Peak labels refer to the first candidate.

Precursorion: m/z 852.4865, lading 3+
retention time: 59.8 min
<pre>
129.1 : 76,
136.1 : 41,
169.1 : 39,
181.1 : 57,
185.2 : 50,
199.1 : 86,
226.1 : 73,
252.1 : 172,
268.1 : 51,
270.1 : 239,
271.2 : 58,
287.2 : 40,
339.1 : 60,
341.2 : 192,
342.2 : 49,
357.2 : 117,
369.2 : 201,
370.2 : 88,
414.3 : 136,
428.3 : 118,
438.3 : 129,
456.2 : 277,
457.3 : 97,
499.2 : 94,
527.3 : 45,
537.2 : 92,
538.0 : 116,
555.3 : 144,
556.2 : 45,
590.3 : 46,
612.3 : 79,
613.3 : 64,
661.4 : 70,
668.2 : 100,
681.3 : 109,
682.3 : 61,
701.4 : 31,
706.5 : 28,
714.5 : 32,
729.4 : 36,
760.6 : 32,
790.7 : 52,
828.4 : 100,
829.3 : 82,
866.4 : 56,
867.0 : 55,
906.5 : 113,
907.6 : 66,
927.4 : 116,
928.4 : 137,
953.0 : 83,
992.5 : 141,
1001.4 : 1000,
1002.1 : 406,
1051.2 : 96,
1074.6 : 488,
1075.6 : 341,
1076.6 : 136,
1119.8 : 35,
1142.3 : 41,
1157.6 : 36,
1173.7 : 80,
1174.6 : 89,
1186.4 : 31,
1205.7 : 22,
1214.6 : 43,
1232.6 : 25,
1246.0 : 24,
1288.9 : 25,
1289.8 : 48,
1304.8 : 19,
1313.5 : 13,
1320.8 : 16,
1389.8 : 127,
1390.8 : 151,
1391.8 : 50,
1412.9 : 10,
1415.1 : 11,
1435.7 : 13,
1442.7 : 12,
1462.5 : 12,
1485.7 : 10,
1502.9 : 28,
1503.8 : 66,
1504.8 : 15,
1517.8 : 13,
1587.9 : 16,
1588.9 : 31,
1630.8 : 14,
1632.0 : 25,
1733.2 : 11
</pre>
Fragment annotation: 414.3: y4; 681.3: y7 +PVA; 341.2: y7(2+); 906.5: y9 +PK; 1074.6: y11 +PA; 538.0: y11(2+); 1173.7: y12 +V; 1389.8: y14 +TD; 1502.9: y15 +I; 1630.8: y16 +Q; 866.4: y17(2+) +T; 953.0: y19(2+) +TA; 1001.4: y20(2+) +P; 456.2: b5; 555.3: b6 +V; 1205.7: b25(2+); 129.1: y1-H2O; 169.1: b2-H2O; 438.3: b5-H2O; 537.2: b6-H2O; 357.2: a4; 428.3: a5; 992.5: y20-NH3(2+) or y20-H2O(2+); 457.3: b5 M+1; 556.2: b6 M+1; 682.3: y7 M+1; 907.6: y9 M+1; 1075.6: y11 M+1
Call: VSPTAVPTATQITDVPAPKPVAPAVK, 0.99
Mods: none; Monoisotopic mass: 2554.4370 Da; Precursor mass error: +0.2 ppm; Neutral mass: 2554.438 Da; Residues the ladder does not order: V1-A5, T8-A9, T13-D14, P16-A17, P18-K19, P20-A22, P23-V25

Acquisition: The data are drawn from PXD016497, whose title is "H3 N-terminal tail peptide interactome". Origin (species): Xenopus laevis. Sample conditions: material: egg extract; extract: biotinylated H3.3 N-terminal tail peptide pull-down, streptavidin beads. Protein digestion was performed with trypsin. Precursors were fragmented using HCD; instrument: Orbitrap Fusion. Low-resolution MS/MS; allow 0.5 m/z on fragment masses.